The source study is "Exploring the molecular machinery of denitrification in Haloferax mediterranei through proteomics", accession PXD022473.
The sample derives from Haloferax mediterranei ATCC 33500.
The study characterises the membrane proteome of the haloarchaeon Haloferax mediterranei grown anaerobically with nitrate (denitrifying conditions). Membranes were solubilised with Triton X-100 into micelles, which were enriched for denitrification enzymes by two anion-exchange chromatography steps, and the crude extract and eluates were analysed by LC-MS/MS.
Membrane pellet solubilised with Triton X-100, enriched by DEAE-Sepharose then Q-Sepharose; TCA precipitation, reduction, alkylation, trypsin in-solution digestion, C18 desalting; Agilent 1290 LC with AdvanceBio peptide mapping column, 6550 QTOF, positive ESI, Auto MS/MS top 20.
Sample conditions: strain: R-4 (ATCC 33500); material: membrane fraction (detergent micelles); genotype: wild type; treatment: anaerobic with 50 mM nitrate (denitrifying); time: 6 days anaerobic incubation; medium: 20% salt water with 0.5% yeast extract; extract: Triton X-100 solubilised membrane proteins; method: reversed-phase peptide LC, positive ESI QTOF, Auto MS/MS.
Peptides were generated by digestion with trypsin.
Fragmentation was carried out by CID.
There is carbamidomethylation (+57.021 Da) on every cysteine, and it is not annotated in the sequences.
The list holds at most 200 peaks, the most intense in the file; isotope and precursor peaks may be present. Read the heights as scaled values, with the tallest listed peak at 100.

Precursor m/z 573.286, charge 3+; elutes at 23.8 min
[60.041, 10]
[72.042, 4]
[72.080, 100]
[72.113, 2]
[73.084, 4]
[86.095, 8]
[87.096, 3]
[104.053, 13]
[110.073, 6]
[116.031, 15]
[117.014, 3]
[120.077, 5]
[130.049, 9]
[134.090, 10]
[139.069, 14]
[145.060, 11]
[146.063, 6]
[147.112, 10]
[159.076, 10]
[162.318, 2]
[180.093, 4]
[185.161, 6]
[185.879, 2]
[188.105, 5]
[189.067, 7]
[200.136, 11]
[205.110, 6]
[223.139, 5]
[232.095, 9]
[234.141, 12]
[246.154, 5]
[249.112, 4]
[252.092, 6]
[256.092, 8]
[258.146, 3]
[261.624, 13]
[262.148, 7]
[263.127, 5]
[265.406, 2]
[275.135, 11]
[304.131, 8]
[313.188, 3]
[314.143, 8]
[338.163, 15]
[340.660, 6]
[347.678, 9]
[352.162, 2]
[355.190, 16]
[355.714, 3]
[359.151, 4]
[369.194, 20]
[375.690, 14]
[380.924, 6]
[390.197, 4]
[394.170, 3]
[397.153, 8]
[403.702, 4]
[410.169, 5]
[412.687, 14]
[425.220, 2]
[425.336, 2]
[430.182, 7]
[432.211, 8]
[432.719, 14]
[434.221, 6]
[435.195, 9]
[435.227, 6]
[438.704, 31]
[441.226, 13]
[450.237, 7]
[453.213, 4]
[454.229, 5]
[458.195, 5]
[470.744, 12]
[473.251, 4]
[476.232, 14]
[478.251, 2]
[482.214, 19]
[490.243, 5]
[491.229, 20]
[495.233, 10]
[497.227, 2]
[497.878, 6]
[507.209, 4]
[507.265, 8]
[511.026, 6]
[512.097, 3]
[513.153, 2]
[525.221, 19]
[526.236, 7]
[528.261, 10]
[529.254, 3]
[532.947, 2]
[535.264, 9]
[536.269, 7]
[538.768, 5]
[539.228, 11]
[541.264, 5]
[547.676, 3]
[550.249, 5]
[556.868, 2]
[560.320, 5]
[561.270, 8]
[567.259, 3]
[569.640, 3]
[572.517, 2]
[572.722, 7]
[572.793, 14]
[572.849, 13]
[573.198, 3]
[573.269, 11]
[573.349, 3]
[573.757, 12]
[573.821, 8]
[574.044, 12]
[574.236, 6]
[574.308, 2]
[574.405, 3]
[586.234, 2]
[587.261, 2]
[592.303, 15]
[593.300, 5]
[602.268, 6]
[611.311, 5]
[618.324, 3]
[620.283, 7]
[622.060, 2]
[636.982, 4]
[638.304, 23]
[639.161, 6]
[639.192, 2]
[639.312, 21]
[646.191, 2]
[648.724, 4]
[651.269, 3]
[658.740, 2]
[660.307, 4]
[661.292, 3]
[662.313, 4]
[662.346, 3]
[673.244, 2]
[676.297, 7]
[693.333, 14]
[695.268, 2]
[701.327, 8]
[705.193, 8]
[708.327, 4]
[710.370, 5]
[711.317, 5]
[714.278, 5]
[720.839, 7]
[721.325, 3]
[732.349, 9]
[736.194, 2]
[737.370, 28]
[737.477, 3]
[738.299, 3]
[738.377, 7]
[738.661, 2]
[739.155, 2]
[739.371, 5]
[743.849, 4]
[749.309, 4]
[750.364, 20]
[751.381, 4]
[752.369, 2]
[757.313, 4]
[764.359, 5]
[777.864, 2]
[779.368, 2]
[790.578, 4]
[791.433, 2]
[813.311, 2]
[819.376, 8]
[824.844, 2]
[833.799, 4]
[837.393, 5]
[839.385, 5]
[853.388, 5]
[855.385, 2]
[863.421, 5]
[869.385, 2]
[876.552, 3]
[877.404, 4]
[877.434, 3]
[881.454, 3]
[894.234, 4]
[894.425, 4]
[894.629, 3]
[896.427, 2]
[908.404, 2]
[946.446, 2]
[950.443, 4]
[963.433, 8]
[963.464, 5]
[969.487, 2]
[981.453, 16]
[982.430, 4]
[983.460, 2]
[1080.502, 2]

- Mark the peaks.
  y1 +K at 147.112 | y2 +S at 234.141 | y4 +AE at 434.221 | y5 +T at 535.264 | y6 +G at 592.303 | y7 +T at 693.333 | y8 +G at 750.364 | y8++ at 375.690 | y9 +S at 837.393 | y10 +G at 894.425 | y11 +S at 981.453 | y11++ at 491.229 | y12 +V at 1080.502 | b2 +MG at 189.067 | b6 at 525.221 | b7 +I at 638.304 | b8 +V at 737.370 | b8++ at 369.194 | b10++ +SG at 441.226 | y7-H2O++ at 338.163 | y8-H2O at 732.349 | y9-H2O at 819.376 | y10-NH3 at 877.404 | y10-H2O++ at 438.704 | y11-H2O at 963.433 | y11-H2O++ at 482.214 | b6-H2O at 507.209 | b7-H2O at 620.283 | b9-H2O++ at 403.702 | b10-H2O at 863.421 | b10-H2O++ at 432.211 | b11-H2O at 950.443 | a6 at 497.227 | internal SG at 145.060 | internal GT at 159.076 | internal AGAI at 313.188 | immonium V at 72.080 | immonium L/I at 86.095 | immonium M at 104.053 | immonium H at 110.073 | immonium V isotope at 73.084 | y6 isotope at 593.300 | b8 isotope at 738.377

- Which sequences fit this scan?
  MGHAGAIVSGSGTGTAESK (probable)